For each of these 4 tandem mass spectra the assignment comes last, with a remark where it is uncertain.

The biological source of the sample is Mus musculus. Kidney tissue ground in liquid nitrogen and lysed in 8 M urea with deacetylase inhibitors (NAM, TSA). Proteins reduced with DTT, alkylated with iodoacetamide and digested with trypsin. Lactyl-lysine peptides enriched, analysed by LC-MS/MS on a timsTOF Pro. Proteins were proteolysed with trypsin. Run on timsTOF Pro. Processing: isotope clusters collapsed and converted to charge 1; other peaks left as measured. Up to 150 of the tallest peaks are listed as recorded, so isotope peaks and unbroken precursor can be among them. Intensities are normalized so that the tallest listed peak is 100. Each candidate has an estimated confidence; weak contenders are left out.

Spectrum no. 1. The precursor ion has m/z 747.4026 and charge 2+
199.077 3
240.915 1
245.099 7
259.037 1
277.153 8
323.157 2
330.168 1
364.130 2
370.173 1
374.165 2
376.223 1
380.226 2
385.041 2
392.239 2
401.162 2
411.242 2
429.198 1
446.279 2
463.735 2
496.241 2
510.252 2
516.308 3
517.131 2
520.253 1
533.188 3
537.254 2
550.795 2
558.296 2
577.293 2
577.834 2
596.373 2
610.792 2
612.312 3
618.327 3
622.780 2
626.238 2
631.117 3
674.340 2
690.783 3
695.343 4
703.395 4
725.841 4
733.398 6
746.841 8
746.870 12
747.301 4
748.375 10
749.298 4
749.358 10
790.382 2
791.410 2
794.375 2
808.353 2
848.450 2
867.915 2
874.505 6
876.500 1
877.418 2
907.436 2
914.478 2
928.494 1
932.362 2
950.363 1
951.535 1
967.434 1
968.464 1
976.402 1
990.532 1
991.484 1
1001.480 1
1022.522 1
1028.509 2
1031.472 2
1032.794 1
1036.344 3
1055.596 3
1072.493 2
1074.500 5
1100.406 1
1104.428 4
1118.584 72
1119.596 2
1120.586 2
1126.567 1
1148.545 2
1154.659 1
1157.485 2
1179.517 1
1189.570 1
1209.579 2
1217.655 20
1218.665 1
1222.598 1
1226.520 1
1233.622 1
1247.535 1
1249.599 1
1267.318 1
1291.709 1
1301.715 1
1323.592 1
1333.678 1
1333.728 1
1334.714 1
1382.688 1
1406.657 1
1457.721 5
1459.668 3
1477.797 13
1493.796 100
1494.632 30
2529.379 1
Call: no peptide assigned

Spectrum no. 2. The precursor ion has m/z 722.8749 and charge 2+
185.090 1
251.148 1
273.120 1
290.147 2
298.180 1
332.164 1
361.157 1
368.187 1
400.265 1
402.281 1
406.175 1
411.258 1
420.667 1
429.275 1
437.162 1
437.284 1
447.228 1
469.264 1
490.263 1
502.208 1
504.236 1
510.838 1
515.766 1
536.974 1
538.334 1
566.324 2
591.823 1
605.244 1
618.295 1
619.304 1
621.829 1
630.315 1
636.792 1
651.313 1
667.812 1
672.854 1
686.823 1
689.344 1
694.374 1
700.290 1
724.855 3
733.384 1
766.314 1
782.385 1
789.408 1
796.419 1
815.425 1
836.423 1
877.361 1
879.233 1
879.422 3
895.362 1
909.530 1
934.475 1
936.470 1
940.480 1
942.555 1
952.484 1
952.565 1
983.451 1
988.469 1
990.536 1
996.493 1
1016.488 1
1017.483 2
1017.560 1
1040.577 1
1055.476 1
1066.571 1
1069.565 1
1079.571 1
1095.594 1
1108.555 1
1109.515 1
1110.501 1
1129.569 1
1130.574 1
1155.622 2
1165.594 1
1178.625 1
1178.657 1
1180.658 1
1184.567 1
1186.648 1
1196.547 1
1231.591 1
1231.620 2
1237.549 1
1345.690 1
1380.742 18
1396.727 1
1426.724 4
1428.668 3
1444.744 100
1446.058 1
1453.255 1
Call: TTLLHM(ox)LK(hib)DDR
Conf.: low
Lower-ranked matches: none close
Labelled peaks: 185.090 b2-H2O, 273.120 y2-NH3, 290.147 y2, 298.180 b3-H2O, 411.258 b4-H2O, 429.275 b4, 538.334 a5, 566.324 b5, 619.304 y4, 621.829 y9²⁺, 815.425 y6-CH4SO, 879.422 y6, 952.484 y7-CH4SO, 1016.488 y7, 1040.577 b8, 1129.569 y8, 1130.574 y8 isotope, 1155.622 b9, 1178.657 y9-CH4SO, 1444.744 prec

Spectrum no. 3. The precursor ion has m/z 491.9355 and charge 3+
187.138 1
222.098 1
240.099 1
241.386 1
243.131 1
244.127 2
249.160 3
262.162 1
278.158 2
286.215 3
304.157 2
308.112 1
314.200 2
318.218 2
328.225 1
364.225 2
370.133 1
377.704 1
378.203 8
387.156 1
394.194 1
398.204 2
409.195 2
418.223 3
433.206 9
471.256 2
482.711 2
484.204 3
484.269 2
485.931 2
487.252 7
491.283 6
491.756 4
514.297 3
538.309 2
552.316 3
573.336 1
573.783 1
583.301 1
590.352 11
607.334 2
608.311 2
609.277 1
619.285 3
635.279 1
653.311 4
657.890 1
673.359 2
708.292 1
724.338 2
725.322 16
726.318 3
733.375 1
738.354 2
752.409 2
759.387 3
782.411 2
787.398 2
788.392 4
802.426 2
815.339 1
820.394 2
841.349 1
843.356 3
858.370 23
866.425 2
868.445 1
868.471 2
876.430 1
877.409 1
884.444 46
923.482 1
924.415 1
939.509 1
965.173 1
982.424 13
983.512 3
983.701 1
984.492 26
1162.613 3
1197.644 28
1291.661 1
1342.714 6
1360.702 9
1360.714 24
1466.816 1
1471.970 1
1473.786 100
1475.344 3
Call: LYK(hib)VPDGKPENK
Conf.: high
Lower-ranked matches: none close
Labelled peaks: 244.127 y4²⁺, 249.160 a2, 394.194 y7²⁺, 398.204 internal-PDGK, 485.931 prec-H2O³⁺, 487.252 y4, 573.336 b4-NH3, 590.352 b4, 607.334 b10²⁺, 787.398 y7, 802.426 b6, 866.425 y8-H2O, 884.444 y8, 983.512 y9, 1197.644 y10, 1342.714 y11-H2O, 1360.714 y11, 1473.786 prec

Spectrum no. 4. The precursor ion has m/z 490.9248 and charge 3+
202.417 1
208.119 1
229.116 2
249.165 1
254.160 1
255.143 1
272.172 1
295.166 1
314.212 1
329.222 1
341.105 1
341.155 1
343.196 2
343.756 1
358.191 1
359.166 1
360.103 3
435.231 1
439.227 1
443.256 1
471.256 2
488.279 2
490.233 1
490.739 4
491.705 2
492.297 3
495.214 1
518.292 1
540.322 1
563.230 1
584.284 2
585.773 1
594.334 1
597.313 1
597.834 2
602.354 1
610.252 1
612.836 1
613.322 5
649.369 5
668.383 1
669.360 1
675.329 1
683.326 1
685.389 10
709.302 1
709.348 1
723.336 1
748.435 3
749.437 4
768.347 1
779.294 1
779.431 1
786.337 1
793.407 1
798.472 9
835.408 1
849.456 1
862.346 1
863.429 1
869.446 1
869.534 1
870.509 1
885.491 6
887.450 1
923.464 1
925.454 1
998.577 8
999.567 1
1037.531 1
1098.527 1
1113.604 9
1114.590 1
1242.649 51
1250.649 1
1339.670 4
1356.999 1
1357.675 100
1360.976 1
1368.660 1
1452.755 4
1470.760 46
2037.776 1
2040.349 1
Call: LDEDLHVK(hib)YPR
Conf.: high
Lower-ranked matches: none close
Labelled peaks: 229.116 b2, 254.160 y2-H2O, 255.143 y2-NH3, 272.172 y2, 360.103 internal-DED, 435.231 y3, 443.256 y6²⁺, 613.322 y9-NH3²⁺, 649.369 y4, 723.336 b6, 748.435 y5, 885.491 y6, 998.577 y7, 1113.604 y8, 1242.649 y9, 1339.670 y10-H2O, 1357.675 y10, 1470.760 prec